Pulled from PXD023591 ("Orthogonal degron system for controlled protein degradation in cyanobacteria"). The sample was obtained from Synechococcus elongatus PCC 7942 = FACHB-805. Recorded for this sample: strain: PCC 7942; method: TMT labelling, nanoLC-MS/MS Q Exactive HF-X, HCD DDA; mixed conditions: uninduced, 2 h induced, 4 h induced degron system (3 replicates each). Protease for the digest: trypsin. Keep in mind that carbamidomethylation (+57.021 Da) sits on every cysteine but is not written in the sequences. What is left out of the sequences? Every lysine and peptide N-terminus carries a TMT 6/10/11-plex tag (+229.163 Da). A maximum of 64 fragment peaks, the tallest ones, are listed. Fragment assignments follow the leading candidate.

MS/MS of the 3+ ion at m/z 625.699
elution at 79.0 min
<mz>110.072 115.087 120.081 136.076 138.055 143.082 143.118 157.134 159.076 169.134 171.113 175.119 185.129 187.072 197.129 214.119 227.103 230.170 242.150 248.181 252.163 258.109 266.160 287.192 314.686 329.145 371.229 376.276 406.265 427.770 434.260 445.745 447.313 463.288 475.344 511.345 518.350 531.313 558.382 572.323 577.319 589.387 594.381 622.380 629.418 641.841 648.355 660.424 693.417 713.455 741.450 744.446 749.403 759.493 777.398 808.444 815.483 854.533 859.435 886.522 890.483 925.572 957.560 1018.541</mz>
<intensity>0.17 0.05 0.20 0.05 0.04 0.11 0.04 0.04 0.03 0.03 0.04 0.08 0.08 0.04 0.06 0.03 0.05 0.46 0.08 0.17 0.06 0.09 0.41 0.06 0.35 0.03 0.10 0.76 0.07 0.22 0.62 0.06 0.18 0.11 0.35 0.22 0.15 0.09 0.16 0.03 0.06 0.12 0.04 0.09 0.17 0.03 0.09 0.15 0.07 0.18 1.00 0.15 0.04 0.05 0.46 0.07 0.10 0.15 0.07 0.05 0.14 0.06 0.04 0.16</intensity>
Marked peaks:
  376.276 y1
  475.344 y2
  622.380 y3
  693.417 y4
  808.444 y5
  287.192 b1
  434.260 b2
  531.313 b3
  741.450 b5
  854.533 b6
  925.572 b7
  558.382 y3-CH4SO
  629.418 y4-CH4SO
  744.446 y5-CH4SO
  815.483 y6-CH4SO
  886.522 y7-CH4SO
  957.560 y8-CH4SO
  406.265 a2
  713.455 a5
  214.119 internal-AAA
  258.109 internal-AAD
  329.145 internal-AAAD
  120.081 immonium F
  230.170 cleaved tag
Candidate sequences:
1. GFPPILAAADAM[+15.9949]VK: toss-up, 50%
2. GFPPIIAAADAM[+15.9949]VK: toss-up, 50%